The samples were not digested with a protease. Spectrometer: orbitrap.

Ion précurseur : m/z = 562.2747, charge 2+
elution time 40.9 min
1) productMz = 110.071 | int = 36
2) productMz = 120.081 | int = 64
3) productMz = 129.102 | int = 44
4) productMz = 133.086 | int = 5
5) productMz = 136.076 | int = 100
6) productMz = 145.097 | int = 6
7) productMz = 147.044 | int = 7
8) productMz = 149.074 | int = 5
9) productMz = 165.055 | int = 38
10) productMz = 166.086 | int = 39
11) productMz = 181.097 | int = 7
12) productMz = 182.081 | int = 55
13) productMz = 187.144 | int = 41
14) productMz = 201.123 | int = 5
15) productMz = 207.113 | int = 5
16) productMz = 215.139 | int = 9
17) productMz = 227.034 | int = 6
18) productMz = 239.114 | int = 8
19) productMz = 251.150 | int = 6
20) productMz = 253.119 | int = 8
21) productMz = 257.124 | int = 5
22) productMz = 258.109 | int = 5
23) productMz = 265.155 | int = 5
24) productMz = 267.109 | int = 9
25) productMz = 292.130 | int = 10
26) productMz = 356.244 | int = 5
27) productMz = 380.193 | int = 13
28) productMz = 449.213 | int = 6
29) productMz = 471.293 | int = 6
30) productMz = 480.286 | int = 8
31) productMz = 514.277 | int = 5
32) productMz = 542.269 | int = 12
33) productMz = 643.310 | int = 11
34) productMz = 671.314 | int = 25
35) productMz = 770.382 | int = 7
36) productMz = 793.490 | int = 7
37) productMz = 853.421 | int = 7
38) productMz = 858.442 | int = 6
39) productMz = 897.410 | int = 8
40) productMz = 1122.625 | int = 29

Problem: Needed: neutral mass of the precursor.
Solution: Applying (m/z − 1.00728) × 2 yields 1122.535 Da.

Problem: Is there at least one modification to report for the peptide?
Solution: No, there is none to report.

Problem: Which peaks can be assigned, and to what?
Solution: 110.071 is imm. H; 136.076 is imm. Y; 182.081 is y1; 253.119 is y2; 292.130 is b2; 380.193 is int(LHE); 514.277 is a4; 542.269 is b4; 671.314 is b5; 770.382 is b6; 853.421 is b7-H2O

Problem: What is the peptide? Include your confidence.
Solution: YQLHEVTAY (very strong, 99%)

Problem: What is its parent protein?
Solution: Vacuolar protein sorting-associated protein 8 homolog (VPS8, Q8N3P4), residues 1066 to 1074.

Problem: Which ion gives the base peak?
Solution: That peak, m/z 136.076, is imm. Y: the immonium ion of tyrosine.

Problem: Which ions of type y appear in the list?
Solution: y1 and y2.